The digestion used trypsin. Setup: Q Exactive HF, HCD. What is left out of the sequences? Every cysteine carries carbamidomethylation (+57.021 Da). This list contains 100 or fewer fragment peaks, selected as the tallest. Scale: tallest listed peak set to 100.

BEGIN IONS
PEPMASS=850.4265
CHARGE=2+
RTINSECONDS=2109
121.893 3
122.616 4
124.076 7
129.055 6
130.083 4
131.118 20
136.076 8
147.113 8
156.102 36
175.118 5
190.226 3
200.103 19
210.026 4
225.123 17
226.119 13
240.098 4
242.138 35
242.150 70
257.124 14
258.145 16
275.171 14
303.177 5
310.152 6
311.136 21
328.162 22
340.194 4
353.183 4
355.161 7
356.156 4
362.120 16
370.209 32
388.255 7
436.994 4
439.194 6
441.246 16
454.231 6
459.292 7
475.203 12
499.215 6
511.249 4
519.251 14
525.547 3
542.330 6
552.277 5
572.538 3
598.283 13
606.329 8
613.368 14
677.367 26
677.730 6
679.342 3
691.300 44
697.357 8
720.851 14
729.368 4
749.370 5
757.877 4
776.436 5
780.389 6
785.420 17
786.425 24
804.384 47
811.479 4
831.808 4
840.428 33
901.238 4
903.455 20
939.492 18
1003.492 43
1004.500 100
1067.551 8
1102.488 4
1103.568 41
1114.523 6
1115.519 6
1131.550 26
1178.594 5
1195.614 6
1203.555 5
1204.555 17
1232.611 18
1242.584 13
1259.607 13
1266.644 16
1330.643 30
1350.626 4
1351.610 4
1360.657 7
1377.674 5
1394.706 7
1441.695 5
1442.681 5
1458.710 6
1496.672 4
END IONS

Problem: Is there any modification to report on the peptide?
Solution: Yes, modified as follows: oxidation on M10.

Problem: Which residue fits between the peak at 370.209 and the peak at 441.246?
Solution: The match is alanine (A): gap 71.037, residue mass 71.037.

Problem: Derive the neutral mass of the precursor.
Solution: With 1.00728 as the proton mass, (m/z − 1.00728) × 2 = 1698.838 Da.

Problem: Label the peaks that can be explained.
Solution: 242.150 = b2, 1003.492 = y8, 840.428 = y7, 370.209 = b3, 1330.643 = y11, 1131.550 = y9, 677.367 = y6, 328.162 = int QQA, 939.492 = y8-CH4SO, 225.123 = b2-NH3, 441.246 = b4, 258.145 = y2-NH3, 1266.644 = y11-CH4SO, 275.171 = y2, 613.368 = y6-CH4SO, 1259.607 = y10, 1242.584 = y10-NH3, 147.113 = y1, 136.076 = Imm-Y, 697.357 = b6, 606.329 = y5, 1067.551 = y9-CH4SO, 1394.706 = y12-CH4SO, 388.255 = y3, 459.292 = y4, 1115.519 = y9-NH3 isotope, 1195.614 = y10-CH4SO, 542.330 = y5-CH4SO, 1458.710 = y12, 1114.523 = y9-NH3, 552.277 = b5-NH3, 353.183 = b3-NH3

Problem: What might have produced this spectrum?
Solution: LQQAQQYYAM[Oxidation]ALQK (confidence 99%)

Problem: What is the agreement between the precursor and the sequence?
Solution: The mass error is -0.9 ppm, as the calculated m/z is 850.4272.

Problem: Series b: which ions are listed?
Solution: b2, b3, b4 and b6.